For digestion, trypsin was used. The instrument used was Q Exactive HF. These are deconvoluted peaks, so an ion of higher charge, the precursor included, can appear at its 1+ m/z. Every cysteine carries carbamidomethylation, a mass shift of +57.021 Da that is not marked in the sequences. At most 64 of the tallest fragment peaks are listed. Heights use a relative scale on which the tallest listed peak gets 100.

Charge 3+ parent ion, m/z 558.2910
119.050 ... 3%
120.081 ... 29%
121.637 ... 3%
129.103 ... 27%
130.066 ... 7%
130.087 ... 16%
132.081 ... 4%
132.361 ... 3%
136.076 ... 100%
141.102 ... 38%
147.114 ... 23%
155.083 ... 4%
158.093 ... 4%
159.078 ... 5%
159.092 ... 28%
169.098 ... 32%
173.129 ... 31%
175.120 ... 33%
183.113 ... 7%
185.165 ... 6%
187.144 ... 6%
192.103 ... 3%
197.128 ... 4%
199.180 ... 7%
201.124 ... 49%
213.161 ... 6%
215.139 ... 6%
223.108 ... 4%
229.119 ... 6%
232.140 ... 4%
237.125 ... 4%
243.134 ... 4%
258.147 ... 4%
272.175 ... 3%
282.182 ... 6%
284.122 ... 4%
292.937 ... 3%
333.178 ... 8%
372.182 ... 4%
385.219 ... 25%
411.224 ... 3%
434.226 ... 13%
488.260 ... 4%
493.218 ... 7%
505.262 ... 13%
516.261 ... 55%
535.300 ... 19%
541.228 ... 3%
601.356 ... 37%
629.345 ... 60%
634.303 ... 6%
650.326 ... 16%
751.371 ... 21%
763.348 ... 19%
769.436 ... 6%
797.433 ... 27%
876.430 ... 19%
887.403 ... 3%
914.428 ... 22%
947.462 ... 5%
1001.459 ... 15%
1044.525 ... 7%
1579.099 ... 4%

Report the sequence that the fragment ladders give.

The uncharged mass of the precursor at m/z 558.2910 (3+) is 1671.851 Da.

y series, read from the C-terminus, beginning at water plus a proton (19.018):
y1 147.114: +128.096 = K
y? 333.178: +186.064 = a mass that would fit W, or A + D, or E + G
y? 434.226: +101.048 = T
y? 505.262: +71.036 = A
y? 634.303: +129.041 = E
y? 763.348: +129.045 = E
y? 876.430: +113.082 = L/I
y? 947.462: +71.032 = A
y? 1044.525: +97.063 = P
Beyond the last y ion, up to the whole peptide (MH+): 628.33 = residues left unassigned

b series (read from the N-terminus; start 1.007, a proton):
b? 385.219: +384.212 = residues left unassigned
b? 516.261: +131.042 = M
b? 629.345: +113.084 = L/I
b? 797.433: +168.088 = a mass that would fit A + P

The steps fix {384.212}MLPALEEAT{186.064}K, where a mass stands for residues that they leave open. L stands for leucine or isoleucine, which have the same mass.

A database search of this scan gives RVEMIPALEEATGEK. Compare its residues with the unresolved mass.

The gap of 384.212 is RVE, calculated 384.212.
The gap of 186.064 is GE, calculated 186.064.
Total: 1671.850 Da calculated, 1671.851 Da from the precursor.

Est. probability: 0.99
Matched peaks:
* 147.11 = y1
* 333.18 = y3
* 434.23 = y4
* 505.26 = y5
* 634.30 = y6
* 763.35 = y7
* 876.43 = y8
* 947.46 = y9
* 1044.53 = y10
* 385.22 = b3
* 516.26 = b4
* 629.35 = b5
* 797.43 = b7
* 129.10 = y1-H2O
* 130.09 = y1-NH3
* 258.15 = y2-H2O
* 130.07 = y2-NH3²⁺
* 120.08 = b2-NH3²⁺
* 769.44 = a7
* 282.18 = IPA internal
* 411.22 = PALE internal